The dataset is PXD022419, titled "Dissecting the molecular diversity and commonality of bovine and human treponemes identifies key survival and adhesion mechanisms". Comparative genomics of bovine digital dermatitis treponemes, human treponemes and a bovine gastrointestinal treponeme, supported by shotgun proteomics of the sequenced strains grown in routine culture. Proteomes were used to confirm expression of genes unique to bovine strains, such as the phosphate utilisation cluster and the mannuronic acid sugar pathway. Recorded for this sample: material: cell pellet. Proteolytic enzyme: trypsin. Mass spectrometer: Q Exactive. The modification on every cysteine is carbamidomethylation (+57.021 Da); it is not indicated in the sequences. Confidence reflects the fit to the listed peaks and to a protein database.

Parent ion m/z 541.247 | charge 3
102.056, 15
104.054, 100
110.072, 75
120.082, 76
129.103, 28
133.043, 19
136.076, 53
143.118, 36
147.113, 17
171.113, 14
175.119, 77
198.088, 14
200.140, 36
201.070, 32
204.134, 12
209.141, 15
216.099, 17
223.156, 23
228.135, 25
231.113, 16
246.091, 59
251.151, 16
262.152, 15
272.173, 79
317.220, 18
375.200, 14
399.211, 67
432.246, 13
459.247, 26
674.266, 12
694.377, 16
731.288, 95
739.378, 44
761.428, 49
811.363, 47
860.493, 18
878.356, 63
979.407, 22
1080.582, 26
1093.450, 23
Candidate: MNIGINTFGCDHSR - firm
Modifications: only the fixed ones; Molecular formula: C66H104N22O22S2; Intensity explained: 63%; Precursor neutral mass: 1620.719 Da
Assignments: 175.119 is y1; 262.152 is y2; 399.211 is y3; 674.266 is y5; 731.288 is y6; 878.356 is y7; 979.407 is y8; 1093.450 is y9; 246.091 is b2; 811.363 is prec++; 143.118 is int(IG-CO); 171.113 is int(IG); 198.088 is int(NT-H2O); 200.140 is int(NI-CO); 216.099 is int(NT); 228.135 is int(NI); 104.054 is Imm-M; 110.072 is Imm-H; 120.082 is Imm-F; 133.043 is Imm-C(cam)